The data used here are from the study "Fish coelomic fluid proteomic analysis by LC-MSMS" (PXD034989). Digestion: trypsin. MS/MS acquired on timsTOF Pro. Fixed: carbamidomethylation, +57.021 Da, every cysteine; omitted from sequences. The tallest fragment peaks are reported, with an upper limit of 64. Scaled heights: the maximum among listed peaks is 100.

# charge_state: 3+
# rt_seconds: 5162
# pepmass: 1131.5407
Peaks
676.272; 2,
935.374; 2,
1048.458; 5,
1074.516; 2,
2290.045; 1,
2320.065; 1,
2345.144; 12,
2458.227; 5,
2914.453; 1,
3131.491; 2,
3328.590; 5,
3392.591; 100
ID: FDCGPVCVLPVFM[+15.9949]KPGQCPIPEM[+15.9949]IPLCAK
Posterior probability: 60%
Neutral mass: 3391.600 Da
Marked peaks: b6 (676.27), b8 (935.37), b9 (1048.46), y9 (1074.52), y20 (2345.14), y21 (2458.23), p (3392.59)